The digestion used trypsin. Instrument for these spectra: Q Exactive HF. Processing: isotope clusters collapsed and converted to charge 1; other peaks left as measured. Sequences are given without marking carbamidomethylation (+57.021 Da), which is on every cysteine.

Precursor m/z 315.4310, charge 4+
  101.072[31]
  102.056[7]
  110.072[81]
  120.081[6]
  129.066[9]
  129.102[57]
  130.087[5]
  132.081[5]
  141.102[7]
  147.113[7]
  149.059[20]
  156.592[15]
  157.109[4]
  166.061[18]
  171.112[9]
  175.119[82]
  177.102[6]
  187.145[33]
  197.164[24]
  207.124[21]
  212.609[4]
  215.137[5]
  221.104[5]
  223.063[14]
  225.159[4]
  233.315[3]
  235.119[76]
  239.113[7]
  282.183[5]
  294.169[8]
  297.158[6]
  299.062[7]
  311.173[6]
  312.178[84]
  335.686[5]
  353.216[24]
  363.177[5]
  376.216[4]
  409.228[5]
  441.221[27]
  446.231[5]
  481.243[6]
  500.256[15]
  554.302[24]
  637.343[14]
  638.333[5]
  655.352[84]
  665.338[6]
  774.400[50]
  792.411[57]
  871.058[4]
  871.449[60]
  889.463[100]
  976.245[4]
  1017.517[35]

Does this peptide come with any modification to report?
No modifications to list.

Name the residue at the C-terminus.
Residue: arginine (R).

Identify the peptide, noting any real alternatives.
KIGAPHTLEHR
How sure: 99%

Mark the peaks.
175.119: y1, 312.178: y2, 156.592: y2 2+, 441.221: y3, 554.302: y4, 655.352: y5, 792.411: y6, 889.463: y7, 297.158: y7 3+, 1017.517: y9, 157.109: y1-H2O, 637.343: y5-H2O, 774.400: y6-H2O, 871.449: y7-H2O, 500.256: y9-H2O 2+, 225.159: b2-NH3, 282.183: b3-NH3, 141.102: b3-H2O 2+, 353.216: b4-NH3, 294.169: b6-NH3 2+, 311.173: prec-NH3 4+, 101.072: GA-CO internal, 129.066: GA internal, 171.112: IG internal, 187.145: TL-CO internal, 207.124: PH-CO internal, 215.137: TL internal, 221.104: HT-H2O internal, 235.119: PH internal, 239.113: HT internal, 363.177: GAPH internal, 481.243: HTLE internal, 102.056: imm E, 110.072: imm H

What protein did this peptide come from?
Inorganic pyrophosphatase (BJF96_g1998, A0A2J8CCJ2), residues 9 to 19.

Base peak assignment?
The annotation at m/z 889.463 is y7, which stands for the last 7 residues (PHTLEHR), charge 1+.

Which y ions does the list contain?
y1, y2, y3, y4, y5, y6, y7 and y9.

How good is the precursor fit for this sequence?
The m/z calculates to 315.4308, so the error is +0.5 ppm.